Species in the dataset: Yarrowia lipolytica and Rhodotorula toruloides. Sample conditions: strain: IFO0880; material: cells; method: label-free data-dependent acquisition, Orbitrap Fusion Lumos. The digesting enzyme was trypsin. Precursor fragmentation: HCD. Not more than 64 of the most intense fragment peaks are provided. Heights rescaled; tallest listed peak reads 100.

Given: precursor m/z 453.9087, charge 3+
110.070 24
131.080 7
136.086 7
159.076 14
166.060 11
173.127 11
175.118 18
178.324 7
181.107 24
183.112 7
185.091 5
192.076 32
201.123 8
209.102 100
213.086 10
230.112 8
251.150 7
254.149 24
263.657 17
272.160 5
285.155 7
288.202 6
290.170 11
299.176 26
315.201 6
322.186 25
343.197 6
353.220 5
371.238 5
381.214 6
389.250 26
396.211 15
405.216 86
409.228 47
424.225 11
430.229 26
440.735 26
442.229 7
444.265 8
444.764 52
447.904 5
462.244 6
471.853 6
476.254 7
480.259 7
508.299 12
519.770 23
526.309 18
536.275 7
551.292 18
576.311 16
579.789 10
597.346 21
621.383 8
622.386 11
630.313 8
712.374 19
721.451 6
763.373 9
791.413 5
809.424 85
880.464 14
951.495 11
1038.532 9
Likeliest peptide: AHLSAAPDAHTLR (almost certain, 99%)
Modified residues: none
Molecular formula: C58H94N20O18
Calculated monoisotopic mass: 1358.7055 Da
Cleavages seen: 12 of 12
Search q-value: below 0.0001
Specificity: one end was not made by the enzyme
Stretches of unproven order: none
Assigned peaks:
  209.102 b2
  405.216 y7(2+)
  809.424 y7
  440.735 y8(2+)
  389.250 y3
  299.176 y5(2+)
  430.229 y12(3+)
  322.186 b3
  254.149 internal-LSA-H2O
  181.107 a2
  110.070 immonium H
  519.770 y10(2+)
  597.346 y5
  712.374 y6
  526.309 y4
  551.292 b6
  175.118 y1
  263.657 y4(2+)
  576.311 y11(2+)
  396.211 y7-H2O(2+)
  880.464 y8
  159.076 internal-SA
  508.299 y4-H2O
  951.495 y9
  290.170 y5-H2O(2+)
  173.127 internal-LS-CO
  213.086 internal-PD
  1038.532 y10
  763.373 b8
  230.112 internal-SAA
  201.123 internal-LS
  480.259 b5
  183.112 internal-LS-H2O
  131.080 internal-SA-CO
  251.150 internal-HL
  476.254 y9(2+)
  343.197 internal-LSAA
  462.244 b5-H2O
  288.202 y2
  185.091 internal-PD-CO
  371.238 y3-H2O
  791.413 y7-H2O
  272.160 internal-LSA
  447.904 precursor-H2O(3+)